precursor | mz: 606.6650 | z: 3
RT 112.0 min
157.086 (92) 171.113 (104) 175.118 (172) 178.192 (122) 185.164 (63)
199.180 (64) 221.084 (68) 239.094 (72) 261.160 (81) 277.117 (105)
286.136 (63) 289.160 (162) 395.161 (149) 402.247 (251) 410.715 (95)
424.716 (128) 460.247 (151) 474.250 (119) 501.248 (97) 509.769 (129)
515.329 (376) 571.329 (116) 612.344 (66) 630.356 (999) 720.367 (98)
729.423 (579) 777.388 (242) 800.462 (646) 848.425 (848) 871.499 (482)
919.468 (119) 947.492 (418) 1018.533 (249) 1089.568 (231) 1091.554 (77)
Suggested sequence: AGPTAHELAVAAVDLLNR
Assignment confidence: confident
Share of listed intensity explained: 79% | Backbone bonds with an ion: 10 of 17 | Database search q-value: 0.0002 | Protein: Transforming growth factor-beta receptor-associated protein 1 (TGFBRAP1, Q8WUH2) | Order not shown by the fragments: A1-L8
Fragment assignments: 171.113 = internal-AV; 175.118 = y1; 289.160 = y2; 402.247 = y3; 424.716 = b9 2+; 474.250 = b10 2+; 509.769 = b11 2+; 515.329 = y4; 612.344 = y5-H2O; 630.356 = y5; 729.423 = y6; 777.388 = b8; 800.462 = y7; 848.425 = b9; 871.499 = y8; 947.492 = b10; 1018.533 = b11; 1089.568 = b12

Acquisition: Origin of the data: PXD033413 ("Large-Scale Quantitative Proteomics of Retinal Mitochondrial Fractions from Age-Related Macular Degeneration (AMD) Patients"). Sample organism: Homo sapiens. Sample details: material: retinal pigment epithelium, organelle-enriched fraction; clinical group: early AMD (Minnesota Grading System stage 2). The digesting enzyme was trypsin. Which instrument? Orbitrap Fusion Lumos.